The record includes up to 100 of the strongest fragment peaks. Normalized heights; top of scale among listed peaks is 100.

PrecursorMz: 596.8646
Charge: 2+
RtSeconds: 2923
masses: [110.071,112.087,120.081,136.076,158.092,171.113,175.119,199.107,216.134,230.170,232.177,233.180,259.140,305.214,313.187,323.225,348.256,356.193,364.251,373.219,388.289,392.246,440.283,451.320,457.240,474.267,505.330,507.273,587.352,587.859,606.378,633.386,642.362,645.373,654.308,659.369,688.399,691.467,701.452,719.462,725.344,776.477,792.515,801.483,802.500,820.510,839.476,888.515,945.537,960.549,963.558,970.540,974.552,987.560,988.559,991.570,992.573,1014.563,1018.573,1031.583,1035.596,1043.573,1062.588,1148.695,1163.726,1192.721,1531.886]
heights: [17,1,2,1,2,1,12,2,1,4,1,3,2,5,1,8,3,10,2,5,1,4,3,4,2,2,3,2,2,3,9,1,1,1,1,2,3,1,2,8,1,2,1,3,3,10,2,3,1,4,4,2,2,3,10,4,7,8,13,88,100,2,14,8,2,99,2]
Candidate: [+304.2071]-SLTLTPTR, very high, 99%
Monoisotopic mass: 1191.7148 Da | Precursor mass error: -0.1 ppm | Intensity explained: 36% | Taxon: Rattus norvegicus | Stretches of unproven order: P6-T7
Fragment annotation:
m/z 1192.721: p
m/z 175.119: y1
m/z 356.193: y3-NH3
m/z 820.510: b5
m/z 606.378: b3
m/z 719.462: b4
m/z 373.219: y3
m/z 305.214: cleaved tag
m/z 392.246: b1
m/z 505.330: b2
m/z 801.483: y7
m/z 587.859: p-H2O++
m/z 688.399: y6
m/z 802.500: b5-H2O
m/z 259.140: y2-NH3
m/z 701.452: b4-H2O
m/z 457.240: y4-NH3
m/z 474.267: y4
m/z 587.352: y5
m/z 158.092: y1-NH3
m/z 364.251: a1
m/z 792.515: a5
m/z 112.087: Imm-R-NH3
m/z 691.467: a4

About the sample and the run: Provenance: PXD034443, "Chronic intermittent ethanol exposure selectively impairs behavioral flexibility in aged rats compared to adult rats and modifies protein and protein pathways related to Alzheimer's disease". The sample was taken from Rattus norvegicus. Recorded for this sample: material: hippocampus; time: aged (70 weeks old at start); tmt mix: ethanol gavage and water gavage rats; fraction: 10. Peptides were generated by digestion with trypsin. Instrument: Q Exactive HF.